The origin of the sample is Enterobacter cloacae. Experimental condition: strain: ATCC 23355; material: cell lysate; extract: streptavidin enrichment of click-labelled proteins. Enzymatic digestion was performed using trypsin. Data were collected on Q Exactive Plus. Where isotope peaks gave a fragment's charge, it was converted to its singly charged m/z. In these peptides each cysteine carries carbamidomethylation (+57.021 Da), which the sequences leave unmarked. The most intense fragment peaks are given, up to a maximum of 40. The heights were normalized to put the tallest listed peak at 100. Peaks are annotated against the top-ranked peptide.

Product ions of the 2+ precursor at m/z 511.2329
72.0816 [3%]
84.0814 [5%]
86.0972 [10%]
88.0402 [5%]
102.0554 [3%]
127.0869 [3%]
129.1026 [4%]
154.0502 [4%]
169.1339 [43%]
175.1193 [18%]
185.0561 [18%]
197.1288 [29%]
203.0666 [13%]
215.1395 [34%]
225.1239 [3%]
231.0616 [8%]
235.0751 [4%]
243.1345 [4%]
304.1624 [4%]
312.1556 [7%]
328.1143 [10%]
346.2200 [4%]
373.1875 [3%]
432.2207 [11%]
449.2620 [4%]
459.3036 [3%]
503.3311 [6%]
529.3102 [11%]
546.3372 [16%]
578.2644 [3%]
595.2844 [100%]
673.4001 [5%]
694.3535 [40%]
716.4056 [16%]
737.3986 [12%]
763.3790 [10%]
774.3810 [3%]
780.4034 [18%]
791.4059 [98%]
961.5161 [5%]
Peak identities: [(175.1193, "y1"), (304.1624, "y2"), (432.2207, "y3"), (595.2844, "y4"), (694.3535, "y5"), (791.4059, "y6"), (231.0616, "b2"), (328.1143, "b3"), (774.3810, "y6-NH3"), (88.0402, "a1"), (203.0666, "a2"), (169.1339, "int(PV-CO)"), (197.1288, "int(PV)"), (312.1556, "int(DPV)"), (72.0816, "V immonium"), (102.0554, "E immonium")]
Candidates:
  DDPVYQER | 0.99
Elemental formula: C43H64N12O17
Calculated mass: 1020.4512 Da
Mass error: +0.0 ppm
Share of listed intensity explained: 66%
Backbone bonds with an ion: 6 of 7
Measured neutral mass: 1020.451 Da